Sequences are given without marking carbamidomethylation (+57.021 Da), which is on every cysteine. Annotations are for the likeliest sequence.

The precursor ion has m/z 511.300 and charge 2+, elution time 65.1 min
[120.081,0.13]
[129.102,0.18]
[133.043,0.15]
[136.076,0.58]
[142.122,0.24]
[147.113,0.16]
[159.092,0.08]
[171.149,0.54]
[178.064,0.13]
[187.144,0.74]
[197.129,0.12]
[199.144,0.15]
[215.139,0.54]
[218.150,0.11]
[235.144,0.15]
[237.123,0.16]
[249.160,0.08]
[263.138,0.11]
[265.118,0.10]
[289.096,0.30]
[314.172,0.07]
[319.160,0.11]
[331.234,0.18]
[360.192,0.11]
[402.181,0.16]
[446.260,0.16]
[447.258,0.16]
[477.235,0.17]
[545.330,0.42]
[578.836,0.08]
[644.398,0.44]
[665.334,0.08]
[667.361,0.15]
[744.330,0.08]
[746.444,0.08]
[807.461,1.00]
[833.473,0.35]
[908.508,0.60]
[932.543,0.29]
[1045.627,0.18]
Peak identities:
mz,ion
147.113,y(1)+
218.150,y(2)+
331.234,y(3)+
446.260,y(4)+
545.330,y(5)+
644.398,y(6)+
807.461,y(7)+
908.508,y(8)+
215.139,b(2)+
129.102,y(1)-H2O+
197.129,b(2)-H2O+
360.192,b(3)-H2O+
187.144,a(2)+
235.144,int(YV-CO)
237.123,int(TY-CO)
263.138,int(YV)
265.118,int(TY)
314.172,int(VVD)
477.235,int(YVVD)
136.076,Imm-Y
Suggested sequence: ITYVVDIAK
Assignment confidence: near certain, 99%
PTMs: none; Calculated mass: 1020.5855 Da; Matched intensity: 63%; Backbone bonds with an ion: 8 of 8; Order not fixed by the main ion series: none
Likely co-fragmented peptide: VVCQIVSSLVKGDK, 3+, precursor 511.29. Ions: b(2)+ 199.144, y(3)+ 319.160, y(4)+ 447.258, y(7)+ 746.444, y(8)+ 833.473, y(9)+ 932.543, y(10)+ 1045.627

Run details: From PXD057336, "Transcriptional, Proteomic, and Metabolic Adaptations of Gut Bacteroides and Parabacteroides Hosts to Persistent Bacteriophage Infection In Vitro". Proteins were cut into peptides with trypsin. Tandem mass spectra were obtained on Orbitrap Exploris 480 by means of HCD fragmentation.